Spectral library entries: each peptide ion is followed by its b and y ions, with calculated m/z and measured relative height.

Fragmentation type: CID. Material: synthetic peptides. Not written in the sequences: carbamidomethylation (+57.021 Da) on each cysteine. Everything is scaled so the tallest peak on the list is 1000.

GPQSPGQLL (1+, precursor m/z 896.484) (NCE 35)
```text
283.140: 140 b3
370.172: 60 b4
467.225: 20 b5
524.246: 30 b6
527.319: 1000 y5
614.351: 320 y6
652.305: 190 b7
742.409: 30 y7
765.389: 460 b8
839.462: 20 y8
```

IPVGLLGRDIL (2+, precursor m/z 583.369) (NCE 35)
```text
211.144: 60 b2
245.186: 20 y2
310.213: 60 b3
367.234: 110 b4
461.279: 640 b9++
478.300: 30 y9++
480.318: 210 b5
516.314: 40 y4
517.821: 560 b10++
526.827: 1000 y10++
573.336: 390 y5
593.402: 60 b6
650.424: 20 b7
686.420: 280 y6
799.504: 60 y7
806.525: 20 b8
856.525: 390 y8
921.552: 130 b9
955.594: 190 y9
1034.636: 60 b10
1052.646: 80 y10
```

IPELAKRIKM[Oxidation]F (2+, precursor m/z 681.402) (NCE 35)
```text
211.144: 10 b2
313.122: 70 y2
340.187: 80 b3
441.217: 30 y3
453.271: 30 b4
511.813: 80 y8++
524.308: 40 b5
525.345: 250 b9++
554.301: 30 y4
576.334: 100 y9++
598.863: 100 b10++
624.860: 1000 y10++
652.403: 40 b6
710.402: 110 y5
808.504: 60 b7
838.497: 100 y6
909.534: 120 y7
921.588: 70 b8
1022.618: 80 y8
1049.683: 160 b9
1151.661: 70 y9
1248.713: 10 y10
```

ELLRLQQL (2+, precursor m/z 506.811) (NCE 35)
```text
243.134: 360 b2
256.663: 30 b4++
260.160: 560 y2
329.206: 100 y5++
356.218: 30 b3
377.235: 40 b6++
385.748: 80 y6++
388.219: 150 y3
441.264: 1000 b7++
442.290: 400 y7++
501.303: 10 y4
512.319: 30 b4
625.403: 150 b5
657.404: 150 y5
753.462: 420 b6
770.488: 200 y6
881.520: 130 b7
```

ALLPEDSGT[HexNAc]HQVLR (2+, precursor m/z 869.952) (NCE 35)
```text
288.203: 20 y2
298.213: 30 b3
387.271: 30 y3
507.272: 60 y7++
515.330: 100 y4
524.308: 20 b5
550.788: 10 y8++
639.335: 80 b6
652.389: 60 y5
676.820: 450 b11++
721.350: 1000 y11++
726.367: 20 b7
777.892: 260 y12++
782.896: 10 b13++
783.388: 10 b8
834.434: 10 y13++
956.516: 10 y6
1013.537: 40 y7
1100.569: 140 y8
1215.596: 50 y9
1224.574: 20 b10
1344.639: 10 y10
1352.633: 20 b11
1441.692: 160 y11
1564.785: 30 b13
```

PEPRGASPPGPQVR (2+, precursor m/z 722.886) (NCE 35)
```text
609.839: 1000 y12++
695.347: 20 b7
750.426: 50 y7
837.458: 10 y8
965.516: 60 y10
1270.654: 10 b13
```